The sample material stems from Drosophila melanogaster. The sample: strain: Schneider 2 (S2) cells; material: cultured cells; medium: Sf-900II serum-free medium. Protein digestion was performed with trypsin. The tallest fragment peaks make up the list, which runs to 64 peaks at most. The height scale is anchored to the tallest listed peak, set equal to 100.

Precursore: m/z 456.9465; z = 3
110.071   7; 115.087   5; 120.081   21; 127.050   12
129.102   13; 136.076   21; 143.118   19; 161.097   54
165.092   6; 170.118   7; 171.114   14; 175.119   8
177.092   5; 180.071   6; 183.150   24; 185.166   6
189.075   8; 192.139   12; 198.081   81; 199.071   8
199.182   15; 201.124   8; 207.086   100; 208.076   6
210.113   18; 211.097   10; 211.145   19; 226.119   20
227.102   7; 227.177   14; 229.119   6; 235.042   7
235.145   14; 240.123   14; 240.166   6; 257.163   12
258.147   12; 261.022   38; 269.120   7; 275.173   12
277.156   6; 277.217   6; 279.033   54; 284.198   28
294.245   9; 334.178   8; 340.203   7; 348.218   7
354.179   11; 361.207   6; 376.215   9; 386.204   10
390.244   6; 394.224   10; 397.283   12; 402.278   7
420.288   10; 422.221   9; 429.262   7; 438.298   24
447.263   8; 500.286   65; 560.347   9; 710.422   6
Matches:
* AVIIYVPIPQQK (0.99)
Modifications: none | Molecular formula: C66H109N15O16 | Theoretical neutral mass: 1367.8177 Da | Error: -0.0 ppm | Neutral mass: 1367.818 Da | Stretches of unproven order: A1-V2, P7-I8, P9-Q10, Q11-K12
Fragment matches:
m/z 129.102: y1-H2O
m/z 136.076: Y immonium
m/z 143.118: a2
m/z 171.114: b2
m/z 257.163: y2-H2O
m/z 258.147: y2-NH3
m/z 275.173: y2
m/z 284.198: b3
m/z 354.179: internal-PQQ
m/z 386.204: y3-NH3
m/z 390.244: internal-IIY
m/z 397.283: b4
m/z 500.286: y4
m/z 560.347: b5
m/z 710.422: y6